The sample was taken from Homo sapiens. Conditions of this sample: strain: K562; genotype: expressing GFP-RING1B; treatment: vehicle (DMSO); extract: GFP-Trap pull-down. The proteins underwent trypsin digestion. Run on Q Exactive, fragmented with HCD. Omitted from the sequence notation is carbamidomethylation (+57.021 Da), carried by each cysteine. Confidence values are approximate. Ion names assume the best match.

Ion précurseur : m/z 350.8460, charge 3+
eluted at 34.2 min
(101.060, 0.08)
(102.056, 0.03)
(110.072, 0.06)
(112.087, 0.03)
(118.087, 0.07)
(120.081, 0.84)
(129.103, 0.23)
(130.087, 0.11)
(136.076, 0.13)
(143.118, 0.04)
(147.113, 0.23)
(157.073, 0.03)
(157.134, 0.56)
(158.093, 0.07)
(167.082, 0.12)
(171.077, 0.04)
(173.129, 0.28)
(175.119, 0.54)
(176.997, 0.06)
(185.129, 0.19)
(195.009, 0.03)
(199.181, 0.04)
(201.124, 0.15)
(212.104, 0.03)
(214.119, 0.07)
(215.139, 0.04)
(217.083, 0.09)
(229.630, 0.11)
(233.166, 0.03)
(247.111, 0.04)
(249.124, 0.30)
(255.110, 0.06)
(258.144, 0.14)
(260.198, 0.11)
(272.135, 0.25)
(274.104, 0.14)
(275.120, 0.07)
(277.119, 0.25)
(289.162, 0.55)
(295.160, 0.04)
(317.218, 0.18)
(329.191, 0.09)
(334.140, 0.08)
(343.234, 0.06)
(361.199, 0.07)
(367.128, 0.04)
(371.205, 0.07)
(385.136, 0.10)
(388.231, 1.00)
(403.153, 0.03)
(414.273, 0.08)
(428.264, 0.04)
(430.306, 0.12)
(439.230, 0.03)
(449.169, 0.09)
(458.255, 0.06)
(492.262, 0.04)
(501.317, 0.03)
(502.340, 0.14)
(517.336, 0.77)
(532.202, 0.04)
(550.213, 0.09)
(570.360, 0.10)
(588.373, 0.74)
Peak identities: 175.119 [y1 +R] | 289.162 [y2 +N] | 388.231 [y3 +V] | 501.317 [y4 +L] | 277.119 [b2 +FE] | 334.140 [b3 +G] | 449.169 [b4 +D] | 550.213 [b5 +T] | 158.093 [y1-NH3] | 272.135 [y2-NH3] | 371.205 [y3-NH3] | 532.202 [b5-H2O] | 249.124 [a2] | 214.119 [int. VN] | 215.139 [int. TL] | 217.083 [int. DT] | 274.104 [int. GDT] | 102.056 [imm(E)] | 112.087 [imm(R-NH3)] | 120.081 [imm(F)]
Proposed sequence: FEGDTLVNR, very strong, 99%
Molecular formula: C45H71N13O16 | Calculated mass: 1049.5142 Da | Cleavages seen: 7 of 8 | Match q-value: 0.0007 | Organism: Aequorea victoria